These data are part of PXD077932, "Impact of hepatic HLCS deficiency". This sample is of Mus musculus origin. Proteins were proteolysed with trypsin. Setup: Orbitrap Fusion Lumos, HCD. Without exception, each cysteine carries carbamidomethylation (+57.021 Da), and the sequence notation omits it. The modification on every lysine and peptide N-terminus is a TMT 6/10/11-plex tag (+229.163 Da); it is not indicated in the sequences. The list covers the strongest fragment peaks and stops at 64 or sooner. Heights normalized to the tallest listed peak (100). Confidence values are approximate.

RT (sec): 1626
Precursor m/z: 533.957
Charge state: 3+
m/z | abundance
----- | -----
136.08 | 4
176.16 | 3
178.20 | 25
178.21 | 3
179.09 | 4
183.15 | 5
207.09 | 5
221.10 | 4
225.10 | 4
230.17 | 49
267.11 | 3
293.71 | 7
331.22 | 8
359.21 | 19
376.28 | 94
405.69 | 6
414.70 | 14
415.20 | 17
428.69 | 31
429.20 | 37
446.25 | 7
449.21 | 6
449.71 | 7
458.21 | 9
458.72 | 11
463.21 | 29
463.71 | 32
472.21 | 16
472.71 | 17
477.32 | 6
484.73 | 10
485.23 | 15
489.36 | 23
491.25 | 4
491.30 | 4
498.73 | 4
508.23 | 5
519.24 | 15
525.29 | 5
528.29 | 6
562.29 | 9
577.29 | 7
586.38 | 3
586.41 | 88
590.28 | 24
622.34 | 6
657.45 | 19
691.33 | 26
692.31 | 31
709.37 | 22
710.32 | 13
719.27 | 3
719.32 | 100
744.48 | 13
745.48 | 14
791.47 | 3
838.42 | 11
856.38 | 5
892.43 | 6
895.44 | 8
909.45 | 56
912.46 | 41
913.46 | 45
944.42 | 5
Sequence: ECAEHSAPIK (prob. 99%)
PTMs: only the fixed ones; Molecular formula: C63[13C]8H116N16[15N]2O21S; Bonds covered: 9 of 9; Source protein: Sialin (Slc17a5, Q8BN82); Location: 82-91; Organism: Mus musculus
Peak annotations:
376.28: y1
489.36: y2
586.41: y3
293.71: y3²⁺
657.45: y4
744.48: y5
359.21: b1
519.24: b2
590.28: b3
719.32: b4
856.38: b5
428.69: b5²⁺
472.21: b6²⁺
463.21: b6-H2O²⁺
498.73: b7-H2O²⁺
331.22: a1
491.25: a2
562.29: a3
691.33: a4
207.09: HS-H2O internal
225.10: HS internal
267.11: EH internal
230.17: tag ion
463.71: b6-H2O²⁺ M+1
472.71: b6²⁺ M+1